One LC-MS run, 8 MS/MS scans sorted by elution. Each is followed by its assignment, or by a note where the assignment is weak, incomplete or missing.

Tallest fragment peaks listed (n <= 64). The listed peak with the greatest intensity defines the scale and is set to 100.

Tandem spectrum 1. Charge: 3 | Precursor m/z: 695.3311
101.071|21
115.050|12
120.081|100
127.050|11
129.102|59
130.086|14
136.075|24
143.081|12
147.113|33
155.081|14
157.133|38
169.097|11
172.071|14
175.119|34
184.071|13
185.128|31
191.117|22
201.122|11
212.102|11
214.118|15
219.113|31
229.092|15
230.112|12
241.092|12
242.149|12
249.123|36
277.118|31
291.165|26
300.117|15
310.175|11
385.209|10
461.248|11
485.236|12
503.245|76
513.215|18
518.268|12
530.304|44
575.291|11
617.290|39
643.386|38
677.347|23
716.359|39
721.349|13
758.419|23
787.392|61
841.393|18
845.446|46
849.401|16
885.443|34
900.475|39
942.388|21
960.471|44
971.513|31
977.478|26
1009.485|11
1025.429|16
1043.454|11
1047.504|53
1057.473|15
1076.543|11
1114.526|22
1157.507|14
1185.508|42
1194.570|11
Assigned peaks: no ion series assigned
ID: no confident match
Measured neutral mass: 2082.971 Da

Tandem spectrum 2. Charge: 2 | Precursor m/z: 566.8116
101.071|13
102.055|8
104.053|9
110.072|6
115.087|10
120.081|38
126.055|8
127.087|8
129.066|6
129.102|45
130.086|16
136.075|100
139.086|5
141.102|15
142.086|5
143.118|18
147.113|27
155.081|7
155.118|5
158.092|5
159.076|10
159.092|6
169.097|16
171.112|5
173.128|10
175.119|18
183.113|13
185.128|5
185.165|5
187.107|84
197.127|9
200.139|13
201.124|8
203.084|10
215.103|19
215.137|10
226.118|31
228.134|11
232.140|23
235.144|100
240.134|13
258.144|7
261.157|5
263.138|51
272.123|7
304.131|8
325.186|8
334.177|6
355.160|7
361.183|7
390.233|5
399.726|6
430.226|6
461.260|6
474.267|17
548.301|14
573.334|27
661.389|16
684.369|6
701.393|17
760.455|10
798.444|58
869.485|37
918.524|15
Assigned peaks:
147.113 y1 +K
390.233 y4 +TAA
548.301 y6 +SA
661.389 y7 +I
760.455 y8 +V
918.524 y10 +GT
215.103 b2 +DV
272.123 b3 +G
129.102 y1-18
130.086 y1-17
200.139 y2-18
201.124 y2-17
355.160 b4-18
187.107 a2
240.134 int VGT-18
258.144 int VGT
ID: DVGTVISATAAK
Confidence: high
Calculated mass: 1131.6136 Da; Protein: Methionine aminopeptidase (PCOR1329_LOCUS67909, A0ABN9WNH3); Measured neutral mass: 1131.609 Da

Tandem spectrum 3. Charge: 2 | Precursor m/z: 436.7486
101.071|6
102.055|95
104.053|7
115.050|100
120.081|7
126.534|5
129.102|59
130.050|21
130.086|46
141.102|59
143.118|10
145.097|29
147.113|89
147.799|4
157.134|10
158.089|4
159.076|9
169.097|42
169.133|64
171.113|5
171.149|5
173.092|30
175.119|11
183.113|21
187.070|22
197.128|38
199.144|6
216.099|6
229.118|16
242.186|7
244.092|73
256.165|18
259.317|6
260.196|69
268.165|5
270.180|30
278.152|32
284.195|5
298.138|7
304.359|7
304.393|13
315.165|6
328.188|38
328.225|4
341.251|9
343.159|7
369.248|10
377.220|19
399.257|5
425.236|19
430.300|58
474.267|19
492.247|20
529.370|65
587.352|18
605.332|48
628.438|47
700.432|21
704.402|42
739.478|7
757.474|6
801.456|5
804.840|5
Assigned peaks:
147.113 y1 +K
278.152 y2 +M
377.220 y3 +V
492.247 y4 +D
605.332 y5 +I
704.402 y6 +V
801.456 y7 +P
169.097 b2 +AP
268.165 b3 +V
129.102 y1-18
130.086 y1-17
141.102 a2
328.188 int VID
425.236 int PVID
104.053 Imm-M
ID: APVIDVMK
Confidence: very high
Calculated mass: 871.4837 Da; Measured neutral mass: 871.483 Da

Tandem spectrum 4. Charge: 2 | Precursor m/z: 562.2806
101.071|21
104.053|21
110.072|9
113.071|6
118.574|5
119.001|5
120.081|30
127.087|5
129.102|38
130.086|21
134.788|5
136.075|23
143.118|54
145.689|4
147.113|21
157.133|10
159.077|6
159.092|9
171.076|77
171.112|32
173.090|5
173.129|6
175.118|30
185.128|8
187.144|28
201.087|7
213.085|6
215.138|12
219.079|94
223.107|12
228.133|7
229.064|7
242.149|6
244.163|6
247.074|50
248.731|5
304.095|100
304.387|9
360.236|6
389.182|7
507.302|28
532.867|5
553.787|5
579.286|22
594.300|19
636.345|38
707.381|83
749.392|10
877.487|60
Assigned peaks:
147.113 y1 +K
360.236 y3 +GR
507.302 y4 +F
636.345 y5 +E
707.381 y6 +A
877.487 y8 +GL
247.074 b2 +DM
304.095 b3 +G
129.102 y1-18
130.086 y1-17
229.064 b2-18
219.079 a2
143.118 int GL-28
157.133 int LA-28
171.112 int GL
173.090 int AE-28
185.128 int LA
201.087 int AE
242.149 int GLA
104.053 Imm-M
120.081 Imm-F
ID: DMGLAEFGRK
Confidence: very high
Calculated mass: 1122.5492 Da; Measured neutral mass: 1122.547 Da

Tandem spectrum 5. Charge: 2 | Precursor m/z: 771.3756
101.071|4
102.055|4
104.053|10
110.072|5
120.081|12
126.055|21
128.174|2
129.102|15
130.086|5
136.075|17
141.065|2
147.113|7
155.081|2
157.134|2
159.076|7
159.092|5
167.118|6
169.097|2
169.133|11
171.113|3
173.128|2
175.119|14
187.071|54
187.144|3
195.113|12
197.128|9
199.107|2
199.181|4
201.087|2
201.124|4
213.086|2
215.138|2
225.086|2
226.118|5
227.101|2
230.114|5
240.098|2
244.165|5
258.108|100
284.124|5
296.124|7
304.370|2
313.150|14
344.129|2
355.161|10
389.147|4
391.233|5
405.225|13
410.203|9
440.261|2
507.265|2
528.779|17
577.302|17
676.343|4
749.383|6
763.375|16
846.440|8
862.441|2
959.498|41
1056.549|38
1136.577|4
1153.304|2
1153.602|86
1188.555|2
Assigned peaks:
175.119 y1 +R
763.375 y7
862.441 y8 +V
959.498 y9 +P
1056.549 y10 +P
528.779 y10^2+
1153.602 y11 +P
577.302 y11^2+
187.071 b2 +GE
258.108 b3 +A
389.147 b4 +M
1136.577 y11-17
240.098 b3-18
159.076 a2
230.114 a3
167.118 int PP-28
169.133 int PV-28
171.113 int VA
195.113 int PP
197.128 int PV
201.087 int EA
391.233 int PPPV
102.055 Imm-E
104.053 Imm-M
ID: GEAMPPPVAVGDM(ox)VR
Confidence: very high
Calculated mass: 1540.7378 Da; Protein: 10 kDa chaperonin (PCOR1329_LOCUS40276, A0ABN9TLP3); Measured neutral mass: 1540.737 Da

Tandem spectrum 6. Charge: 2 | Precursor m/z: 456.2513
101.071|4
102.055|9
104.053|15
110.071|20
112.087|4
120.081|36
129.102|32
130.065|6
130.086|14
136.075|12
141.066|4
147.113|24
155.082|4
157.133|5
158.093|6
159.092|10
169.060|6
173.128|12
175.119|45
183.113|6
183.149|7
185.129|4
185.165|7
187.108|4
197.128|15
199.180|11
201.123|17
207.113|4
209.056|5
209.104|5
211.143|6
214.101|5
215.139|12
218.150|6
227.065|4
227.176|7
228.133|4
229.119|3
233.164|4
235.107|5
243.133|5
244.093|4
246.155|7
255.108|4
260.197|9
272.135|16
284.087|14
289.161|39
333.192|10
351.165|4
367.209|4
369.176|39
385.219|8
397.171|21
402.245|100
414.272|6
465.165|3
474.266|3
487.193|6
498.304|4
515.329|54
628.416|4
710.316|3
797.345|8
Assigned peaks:
175.119 y1 +R
289.161 y2 +N
402.245 y3 +L
515.329 y4 +L
628.416 y5 +L
169.060 b2 +(pyro)-QG
284.087 b3 +D
397.171 b4 +L
158.093 y1-17
272.135 y2-17
385.219 y3-17
498.304 y4-17
141.066 a2
369.176 a4
199.180 int LL-28
201.123 int DL-28
227.176 int LL
228.133 int LN
229.119 int DL
101.071 Imm-Q
112.087 Imm-R-17
ID: (pyro)-QGDLLLNR
Confidence: high
Calculated mass: 910.4872 Da; Measured neutral mass: 910.488 Da

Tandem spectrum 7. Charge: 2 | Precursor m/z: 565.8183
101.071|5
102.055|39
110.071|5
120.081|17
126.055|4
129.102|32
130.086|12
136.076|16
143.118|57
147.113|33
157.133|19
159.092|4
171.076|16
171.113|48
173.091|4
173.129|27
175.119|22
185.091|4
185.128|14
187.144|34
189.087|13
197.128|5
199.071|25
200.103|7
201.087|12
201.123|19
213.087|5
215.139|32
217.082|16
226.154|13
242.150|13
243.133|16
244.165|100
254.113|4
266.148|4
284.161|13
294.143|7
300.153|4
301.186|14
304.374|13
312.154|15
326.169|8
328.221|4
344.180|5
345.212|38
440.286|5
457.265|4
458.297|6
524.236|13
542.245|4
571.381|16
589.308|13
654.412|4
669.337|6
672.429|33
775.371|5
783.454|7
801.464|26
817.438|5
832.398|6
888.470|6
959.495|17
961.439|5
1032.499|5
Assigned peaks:
147.113 y1 +K
244.165 y2 +P
345.212 y3 +T
458.297 y4 +L
571.381 y5 +L
672.429 y6 +T
801.464 y7 +E
217.082 b2 +ES
129.102 y1-18
130.086 y1-17
226.154 y2-18
440.286 y4-18
654.412 y6-18
783.454 y7-18
199.071 b2-18
312.154 b3-18
542.245 b5-18
102.055 a1
189.087 a2
326.169 int IET-18
328.221 int TLL
344.180 int IET
457.265 int IETL
ID: ESIETLLTPK
Confidence: very high
Calculated mass: 1129.6231 Da; Measured neutral mass: 1129.622 Da

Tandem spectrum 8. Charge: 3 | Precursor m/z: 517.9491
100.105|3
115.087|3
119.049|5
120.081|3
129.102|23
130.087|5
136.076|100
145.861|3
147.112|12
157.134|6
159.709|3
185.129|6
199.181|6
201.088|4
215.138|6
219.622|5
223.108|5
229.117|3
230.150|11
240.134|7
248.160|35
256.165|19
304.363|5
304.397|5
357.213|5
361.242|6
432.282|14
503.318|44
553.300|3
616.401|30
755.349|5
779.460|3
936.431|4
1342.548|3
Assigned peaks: no ion series assigned
ID: no peptide assigned
Measured neutral mass: 1550.825 Da

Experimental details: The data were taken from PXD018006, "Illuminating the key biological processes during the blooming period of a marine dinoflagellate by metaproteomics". The sample was sourced from Prorocentrum donghaiense. Trypsin digestion, Strata-X C18 desalting, high-pH reversed-phase fractionation into 10 fractions, each analysed twice by nano-LC-MS/MS on a Q Exactive HF, data-dependent top-30 acquisition, label-free. The sample: material: cells (field phytoplankton); setting: coastal sea, dinoflagellate bloom area; extract: tryptic peptides, high-pH reversed-phase fraction. The enzyme used for digestion was trypsin. Recorded with HCD fragmentation (instrument: Q Exactive HF).